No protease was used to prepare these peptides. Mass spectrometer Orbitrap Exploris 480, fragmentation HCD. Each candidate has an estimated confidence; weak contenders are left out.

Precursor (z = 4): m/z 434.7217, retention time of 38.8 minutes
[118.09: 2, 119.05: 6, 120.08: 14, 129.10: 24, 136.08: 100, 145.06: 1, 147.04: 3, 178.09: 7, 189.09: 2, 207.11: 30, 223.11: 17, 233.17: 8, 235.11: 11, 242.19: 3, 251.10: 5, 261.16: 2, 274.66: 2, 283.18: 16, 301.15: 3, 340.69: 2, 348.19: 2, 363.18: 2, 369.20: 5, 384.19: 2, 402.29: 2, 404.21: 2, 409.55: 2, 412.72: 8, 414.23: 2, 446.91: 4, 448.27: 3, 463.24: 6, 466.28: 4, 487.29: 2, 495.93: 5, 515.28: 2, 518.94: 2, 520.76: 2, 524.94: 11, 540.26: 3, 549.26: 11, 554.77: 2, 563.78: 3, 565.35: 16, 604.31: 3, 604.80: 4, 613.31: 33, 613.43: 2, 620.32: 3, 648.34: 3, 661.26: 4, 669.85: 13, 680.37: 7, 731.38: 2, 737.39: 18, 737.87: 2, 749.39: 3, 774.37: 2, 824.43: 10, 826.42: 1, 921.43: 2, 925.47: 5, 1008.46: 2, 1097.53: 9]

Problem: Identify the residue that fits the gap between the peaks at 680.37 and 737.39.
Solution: They sit 57.02 apart, and that matches glycine (G) (residue mass 57.02).

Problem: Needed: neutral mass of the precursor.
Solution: 1734.858 Da. Working: subtract the proton mass 1.00728 from the m/z, then multiply by 4.

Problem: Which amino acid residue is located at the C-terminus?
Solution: The residue is valine (V).

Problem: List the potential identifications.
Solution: YSFIKGDTSGDYRKV 0.99

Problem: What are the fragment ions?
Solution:
118.09,y1
402.29,y3
565.35,y4
283.18,y4^2
680.37,y5
340.69,y5^2
737.39,y6
369.20,y6^2
824.43,y7
412.72,y7^2
925.47,y8
463.24,y8^2
520.76,y9^2
1097.53,y10
549.26,y10^2
613.31,y11^2
669.85,y12^2
446.91,y12^3
495.93,y13^3
524.94,y14^3
251.10,b2
540.26,b14^3
274.66,y4-NH3^2
404.21,y7-NH3^2
604.31,y11-H2O^2
604.80,y11-NH3^2
223.11,a2
145.06,SG internal
189.09,TS internal
207.11,SF-CO internal
233.17,FI-CO internal
235.11,SF internal
242.19,IK internal
261.16,FI internal
301.15,KGD internal
348.19,SFI internal
414.23,IKGD internal
448.27,YRK internal
120.08,immonium F
136.08,immonium Y

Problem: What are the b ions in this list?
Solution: b2 and b14.